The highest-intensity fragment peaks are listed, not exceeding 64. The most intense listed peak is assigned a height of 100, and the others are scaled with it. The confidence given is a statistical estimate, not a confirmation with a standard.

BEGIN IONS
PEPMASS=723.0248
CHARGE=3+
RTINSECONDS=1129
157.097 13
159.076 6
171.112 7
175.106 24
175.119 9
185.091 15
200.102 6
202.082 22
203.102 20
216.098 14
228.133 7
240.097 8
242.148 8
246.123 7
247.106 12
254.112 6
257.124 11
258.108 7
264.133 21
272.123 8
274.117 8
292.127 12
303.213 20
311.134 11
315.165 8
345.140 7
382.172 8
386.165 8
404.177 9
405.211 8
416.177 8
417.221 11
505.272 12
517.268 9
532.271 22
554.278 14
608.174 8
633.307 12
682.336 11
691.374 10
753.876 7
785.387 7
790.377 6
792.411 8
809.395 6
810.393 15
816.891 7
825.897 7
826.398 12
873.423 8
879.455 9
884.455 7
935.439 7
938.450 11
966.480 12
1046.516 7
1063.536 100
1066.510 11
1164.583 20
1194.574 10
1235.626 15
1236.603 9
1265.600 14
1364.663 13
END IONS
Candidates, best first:
#1 TTSNIASQEATPSSTSVSDRK - probable
PTMs: none | Intensity explained: 60% | Bond coverage: 14 of 20 | Species: Phaeodactylum tricornutum
Peak assignments: int(AS) at 159.08 | a2 at 175.11 | b2-H2O at 185.09 | int(SN) at 202.08 | b2 at 203.10 | int(SQ) at 216.10 | int(NI) at 228.13 | int(QE-H2O) at 240.10 | int(QE) at 258.11 | b3-H2O at 272.12 | y2 at 303.21 | int(SNI) at 315.17 | int(SQE) at 345.14 | b4-H2O at 386.17 | b4 at 404.18 | int(ASQE) at 416.18 | y4 at 505.27 | y10 2+ at 532.27 | y6 at 691.37 | b8-H2O at 785.39 | y15 2+ at 790.38 | y7 at 792.41 | y16-H2O 2+ at 816.89 | y16 2+ at 825.90 | y16 2+ 13C at 826.40 | y17-H2O 2+ at 873.42 | y8 at 879.46 | y9 at 966.48 | y10-NH3 at 1046.52 | y10 at 1063.54 | y11 at 1164.58 | y12 at 1235.63 | y13 at 1364.66

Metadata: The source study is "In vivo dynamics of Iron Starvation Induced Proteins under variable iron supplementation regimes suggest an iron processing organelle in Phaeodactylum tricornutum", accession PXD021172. The biological source of the sample is Phaeodactylum tricornutum. Sample details: material: cells. Cleavage enzyme: trypsin. Measured on Q Exactive Plus.